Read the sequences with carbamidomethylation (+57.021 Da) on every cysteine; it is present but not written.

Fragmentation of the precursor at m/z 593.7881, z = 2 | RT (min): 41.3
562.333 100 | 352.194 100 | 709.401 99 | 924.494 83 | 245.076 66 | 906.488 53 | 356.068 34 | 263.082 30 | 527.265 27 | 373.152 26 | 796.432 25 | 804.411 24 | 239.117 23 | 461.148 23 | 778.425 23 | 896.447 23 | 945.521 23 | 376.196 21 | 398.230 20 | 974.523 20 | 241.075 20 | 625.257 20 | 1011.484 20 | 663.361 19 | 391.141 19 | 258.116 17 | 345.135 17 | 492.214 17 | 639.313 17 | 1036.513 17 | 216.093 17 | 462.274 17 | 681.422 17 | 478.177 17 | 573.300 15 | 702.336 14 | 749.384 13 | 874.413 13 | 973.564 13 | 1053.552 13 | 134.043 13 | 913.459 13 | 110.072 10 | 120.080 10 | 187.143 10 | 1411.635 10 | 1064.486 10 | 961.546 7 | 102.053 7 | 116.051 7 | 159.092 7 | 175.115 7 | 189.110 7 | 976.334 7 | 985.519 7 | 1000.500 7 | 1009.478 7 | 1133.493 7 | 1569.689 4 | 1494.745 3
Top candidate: THLPIFSQED (high)
Modified residues: none
Chemical formula: C53H79N13O18
Precursor mass error: -4.2 ppm
Backbone bonds with an ion: 7 of 9
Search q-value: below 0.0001
Measured neutral mass: 1185.562 Da
Fragment matches: 110.07 (imm(H)) | 120.08 (imm(F)) | 134.04 (y1) | 239.12 (b2) | 245.08 (y2-H2O) | 352.19 (b3) | 391.14 (y3) | 461.15 (y4-NH3) | 478.18 (y4) | 527.27 (b9^2) | 562.33 (b5) | 573.30 (PIFSQ internal) | 625.26 (y5) | 709.40 (b6) | 778.43 (b7-H2O) | 796.43 (b7) | 906.49 (b8-H2O) | 924.49 (b8) | 1036.51 (b9-NH3) | 1053.55 (b9)

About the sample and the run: Enzymatic digestion was performed using trypsin.